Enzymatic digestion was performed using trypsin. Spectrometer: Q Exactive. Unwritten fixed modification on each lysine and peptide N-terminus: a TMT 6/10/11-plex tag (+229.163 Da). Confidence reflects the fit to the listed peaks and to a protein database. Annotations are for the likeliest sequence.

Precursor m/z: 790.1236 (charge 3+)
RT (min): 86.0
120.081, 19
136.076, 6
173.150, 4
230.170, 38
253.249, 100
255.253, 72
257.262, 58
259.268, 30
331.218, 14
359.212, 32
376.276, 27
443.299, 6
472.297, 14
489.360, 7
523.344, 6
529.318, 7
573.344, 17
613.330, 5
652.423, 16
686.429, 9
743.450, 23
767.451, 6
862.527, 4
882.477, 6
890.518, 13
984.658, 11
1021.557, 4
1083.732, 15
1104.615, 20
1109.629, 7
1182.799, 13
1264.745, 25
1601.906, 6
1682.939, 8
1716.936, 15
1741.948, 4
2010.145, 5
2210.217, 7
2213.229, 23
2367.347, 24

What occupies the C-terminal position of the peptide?
That is lysine (K).

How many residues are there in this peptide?
Residue count: 16.

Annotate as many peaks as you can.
[(376.276, "y1 +K"), (489.360, "y2 +I"), (652.423, "y3 +Y"), (767.451, "y4 +D"), (882.477, "y5 +D"), (1264.745, "y8 +LLR"), (1682.939, "y12"), (2010.145, "y15 +ITL"), (359.212, "b1 +E"), (472.297, "b2 +I"), (573.344, "b3 +T"), (686.429, "b4 +L"), (743.450, "b5 +G"), (890.518, "b6 +F"), (1104.615, "b8 +VD"), (1601.906, "b12"), (1716.936, "b13 +D"), (1021.557, "y6-NH3"), (331.218, "a1"), (862.527, "a6"), (120.081, "Imm-F"), (136.076, "Imm-Y"), (230.170, "intact tag")]

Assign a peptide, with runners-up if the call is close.
EITLGFVDLLRDDYIK
Conf.: 0.99
Competing matches: none close

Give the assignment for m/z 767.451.
m/z: 767.451 | Ion: y4 | Description: the last 4 residues (DYIK), charge 1+

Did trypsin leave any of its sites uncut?
After R11; 1 in total.